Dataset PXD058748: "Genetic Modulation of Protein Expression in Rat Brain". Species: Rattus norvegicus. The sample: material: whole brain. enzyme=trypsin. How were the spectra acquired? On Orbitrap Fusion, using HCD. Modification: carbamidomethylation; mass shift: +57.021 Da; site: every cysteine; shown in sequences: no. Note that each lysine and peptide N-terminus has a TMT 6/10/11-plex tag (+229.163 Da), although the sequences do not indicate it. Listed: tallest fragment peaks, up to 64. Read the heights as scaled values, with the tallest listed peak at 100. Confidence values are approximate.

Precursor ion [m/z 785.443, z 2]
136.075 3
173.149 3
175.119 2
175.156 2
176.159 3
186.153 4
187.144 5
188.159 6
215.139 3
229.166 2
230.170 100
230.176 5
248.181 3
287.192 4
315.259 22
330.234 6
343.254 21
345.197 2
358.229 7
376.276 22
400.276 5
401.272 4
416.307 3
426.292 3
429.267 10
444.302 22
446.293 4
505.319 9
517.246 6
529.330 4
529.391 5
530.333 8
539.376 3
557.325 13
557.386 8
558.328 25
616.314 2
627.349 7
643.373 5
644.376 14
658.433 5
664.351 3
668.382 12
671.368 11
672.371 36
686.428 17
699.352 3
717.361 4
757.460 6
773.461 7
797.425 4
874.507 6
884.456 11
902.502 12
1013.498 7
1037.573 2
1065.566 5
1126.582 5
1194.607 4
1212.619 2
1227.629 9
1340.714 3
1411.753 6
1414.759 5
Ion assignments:
y(1) +K	376.276
y(2) +E	505.319
y(3) +Y	668.382
y(4) +E	797.425
y(5) +S	884.456
y(6) +E	1013.498
y(7) +L	1126.582
y(8) +T	1227.629
b(1) +I	343.254
b(2) +T	444.302
b(3) +L	557.386
b(4) +E	686.428
b(5) +S	773.461
b(6) +E	902.502
b(7) +Y	1065.566
b(8) +E	1194.607
b(2)-H2O	426.292
b(3)-H2O	539.376
a(1)	315.259
a(2)	416.307
a(3)	529.391
a(4)	658.433
a(6)	874.507
a(7)	1037.573
Y immonium	136.075
whole tag	230.170
Proposed peptide: ITLESEYEK
Posterior probability: 99%
Modifications: only the fixed ones | Matched intensity: 57% | Cleavages seen: 8 of 8